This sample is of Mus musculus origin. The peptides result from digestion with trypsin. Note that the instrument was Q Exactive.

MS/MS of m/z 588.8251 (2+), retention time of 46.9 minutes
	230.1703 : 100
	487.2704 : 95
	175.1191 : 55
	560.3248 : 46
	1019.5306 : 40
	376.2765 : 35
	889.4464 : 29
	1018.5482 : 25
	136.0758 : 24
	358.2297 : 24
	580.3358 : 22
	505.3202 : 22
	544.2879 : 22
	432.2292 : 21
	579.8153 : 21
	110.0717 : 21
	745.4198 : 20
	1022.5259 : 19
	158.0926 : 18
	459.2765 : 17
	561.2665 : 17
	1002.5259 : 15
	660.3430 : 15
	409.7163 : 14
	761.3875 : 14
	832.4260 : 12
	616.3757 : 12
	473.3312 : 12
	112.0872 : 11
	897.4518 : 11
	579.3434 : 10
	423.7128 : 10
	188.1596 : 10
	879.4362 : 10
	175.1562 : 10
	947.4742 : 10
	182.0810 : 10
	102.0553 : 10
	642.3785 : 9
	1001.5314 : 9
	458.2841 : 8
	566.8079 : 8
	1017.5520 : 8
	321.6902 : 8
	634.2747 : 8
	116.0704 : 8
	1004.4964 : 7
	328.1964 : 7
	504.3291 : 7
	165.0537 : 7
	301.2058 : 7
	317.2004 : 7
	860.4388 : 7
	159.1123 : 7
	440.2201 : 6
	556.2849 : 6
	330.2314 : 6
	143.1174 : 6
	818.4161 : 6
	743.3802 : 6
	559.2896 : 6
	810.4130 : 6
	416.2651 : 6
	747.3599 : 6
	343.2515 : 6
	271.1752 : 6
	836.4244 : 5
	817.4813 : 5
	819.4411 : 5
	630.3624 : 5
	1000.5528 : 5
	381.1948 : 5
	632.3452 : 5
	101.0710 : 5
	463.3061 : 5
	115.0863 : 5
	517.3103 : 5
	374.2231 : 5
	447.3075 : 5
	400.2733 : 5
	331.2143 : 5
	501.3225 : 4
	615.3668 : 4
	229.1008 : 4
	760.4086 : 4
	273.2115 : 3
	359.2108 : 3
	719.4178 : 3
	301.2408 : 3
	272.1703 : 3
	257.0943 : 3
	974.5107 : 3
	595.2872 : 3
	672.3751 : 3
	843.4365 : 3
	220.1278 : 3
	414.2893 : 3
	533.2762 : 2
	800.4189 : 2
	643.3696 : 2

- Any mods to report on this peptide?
  Affirmative: a TMT 6/10/11-plex tag on the N-terminus.

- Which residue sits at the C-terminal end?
  It is arginine (R).

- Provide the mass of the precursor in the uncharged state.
  1175.636 Da [(m/z − 1.00728) × 2].

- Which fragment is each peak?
  175.1191 is y1 | 416.2651 is y4 | 517.3103 is y5 | 616.3757 is y6 | 745.4198 is y7 | 860.4388 is y8 | 317.2004 is b1 | 432.2292 is b2 | 561.2665 is b3 | 660.3430 is b4 | 761.3875 is b5 | 832.4260 is b6 | 889.4464 is b7 | 1002.5259 is b8 | 158.0926 is y1-NH3 | 271.1752 is y2-NH3 | 328.1964 is y3-NH3 | 743.3802 is b5-H2O | 533.2762 is a3 | 632.3452 is a4 | 579.8153 is p-H2O^2+ | 102.0553 is imm E | 112.0872 is imm R-NH3 | 230.1703 is intact tag

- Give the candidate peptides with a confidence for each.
  (tmt)-SDEVTAGLR, probability 99%

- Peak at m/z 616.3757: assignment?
  What appears at m/z 616.3757 is y6, namely the last 6 residues (VTAGLR), charge 1+.

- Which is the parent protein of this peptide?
  116 kDa U5 small nuclear ribonucleoprotein component (Eftud2, O08810), residues 211 to 219.

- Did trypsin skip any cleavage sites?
  No site was missed.

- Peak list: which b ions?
  b1, b2, b3, b4, b5, b6, b7 and b8.